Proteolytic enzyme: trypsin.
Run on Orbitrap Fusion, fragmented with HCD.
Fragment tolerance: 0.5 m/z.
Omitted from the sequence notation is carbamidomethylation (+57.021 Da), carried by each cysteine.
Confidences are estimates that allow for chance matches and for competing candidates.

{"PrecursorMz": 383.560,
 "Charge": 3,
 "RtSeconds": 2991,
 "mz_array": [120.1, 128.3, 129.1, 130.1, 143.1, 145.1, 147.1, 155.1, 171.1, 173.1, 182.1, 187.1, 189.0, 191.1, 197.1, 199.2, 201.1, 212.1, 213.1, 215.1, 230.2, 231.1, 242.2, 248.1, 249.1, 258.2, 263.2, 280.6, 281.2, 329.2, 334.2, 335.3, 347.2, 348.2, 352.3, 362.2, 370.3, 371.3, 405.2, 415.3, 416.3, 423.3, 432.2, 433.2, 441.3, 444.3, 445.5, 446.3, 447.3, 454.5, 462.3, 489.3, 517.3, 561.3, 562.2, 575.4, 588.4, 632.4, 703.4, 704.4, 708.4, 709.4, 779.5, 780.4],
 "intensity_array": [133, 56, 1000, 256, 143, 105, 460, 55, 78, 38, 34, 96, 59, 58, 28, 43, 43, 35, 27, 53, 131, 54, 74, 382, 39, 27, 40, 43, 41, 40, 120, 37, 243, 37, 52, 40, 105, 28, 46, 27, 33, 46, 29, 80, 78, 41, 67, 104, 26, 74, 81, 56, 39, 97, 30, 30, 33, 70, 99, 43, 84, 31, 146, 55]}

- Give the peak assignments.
  imm(F) 120.1, b2 129.1, y1 147.1, y2-H2O 230.2, b3 242.2, y2 248.1, y5 2+ 281.2, y3-H2O 329.2, y3 347.2, b4 370.3, b4 M+1 371.3, b5-H2O 423.3, b5 441.3, y4 446.3, y4 M+1 447.3, y5 561.3, y5 M+1 562.2, b6 588.4, b7 703.4, b7 M+1 704.4, y6 708.4, y6 M+1 709.4, y7 779.5, y7 M+1 780.4

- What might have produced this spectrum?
  AGLKAFDVVTK
Estimated confidence: 0.99

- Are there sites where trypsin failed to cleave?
  The chain stayed uncut after K4, which makes 1.

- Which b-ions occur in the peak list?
  b2, b3, b4, b5, b6 and b7.

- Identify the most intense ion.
  The peak at m/z 129.1 belongs to b2, i.e. the first 2 residues (AG), charge 1+.

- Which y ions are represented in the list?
  y1, y2, y3, y4, y5, y6 and y7.